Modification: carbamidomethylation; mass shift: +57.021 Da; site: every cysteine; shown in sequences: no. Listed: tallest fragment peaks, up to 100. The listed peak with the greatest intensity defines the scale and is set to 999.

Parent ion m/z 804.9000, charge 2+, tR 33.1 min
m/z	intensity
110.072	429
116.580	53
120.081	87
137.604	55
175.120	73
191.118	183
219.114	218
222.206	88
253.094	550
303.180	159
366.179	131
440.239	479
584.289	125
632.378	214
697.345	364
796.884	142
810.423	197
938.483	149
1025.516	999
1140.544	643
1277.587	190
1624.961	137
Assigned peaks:
* 175.12 = y1
* 303.18 = y2
* 440.24 = y3
* 697.35 = y5
* 810.42 = y6
* 938.48 = y7
* 1025.52 = y8
* 1140.54 = y9
* 1277.59 = y10
* 219.11 = b2
* 584.29 = b5
* 191.12 = a2
* 253.09 = internal-HD
* 366.18 = internal-IHD
* 110.07 = immonium H
* 120.08 = immonium F
Possible peptides:
1. AFIHDSQLQEHQR (secure)
Formula: C69H105N23O22
Explained intensity: 88%
Cleavages seen: 10 of 12

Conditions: The sample was taken from Homo sapiens. Proteins were cut into peptides with trypsin. The data were collected using HCD fragmentation.